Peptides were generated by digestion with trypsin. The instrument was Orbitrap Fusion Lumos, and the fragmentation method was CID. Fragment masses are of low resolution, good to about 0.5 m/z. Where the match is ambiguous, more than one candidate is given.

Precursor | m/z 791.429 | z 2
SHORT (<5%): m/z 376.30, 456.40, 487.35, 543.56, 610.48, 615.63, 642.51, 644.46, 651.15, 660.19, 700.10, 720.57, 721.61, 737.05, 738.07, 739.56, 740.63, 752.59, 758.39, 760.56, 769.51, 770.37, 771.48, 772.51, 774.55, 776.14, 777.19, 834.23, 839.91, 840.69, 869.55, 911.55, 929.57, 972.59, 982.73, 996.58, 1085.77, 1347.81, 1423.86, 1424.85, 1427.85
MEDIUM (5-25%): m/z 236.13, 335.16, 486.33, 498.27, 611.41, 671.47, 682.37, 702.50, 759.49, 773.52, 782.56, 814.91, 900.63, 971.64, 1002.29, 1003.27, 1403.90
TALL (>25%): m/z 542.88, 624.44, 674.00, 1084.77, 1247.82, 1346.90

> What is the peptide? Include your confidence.
* (tmt)-TVLQTQALYVGC(cam) (99%)

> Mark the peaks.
{"236.13": "y2", "335.16": "y3", "498.27": "y4", "543.56": "b3", "611.41": "y5", "671.47": "b4", "682.37": "y6", "772.51": "b5", "782.56": "parent-H2O++", "900.63": "b6", "911.55": "y8", "971.64": "b7", "972.59": "b7 isotope", "1084.77": "b8", "1085.77": "b8 isotope", "1247.82": "b9", "1346.90": "b10", "1347.81": "b10 isotope", "1403.90": "b11"}

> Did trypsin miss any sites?
Missed cleavages: none.

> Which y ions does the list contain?
y2, y3, y4, y5, y6 and y8.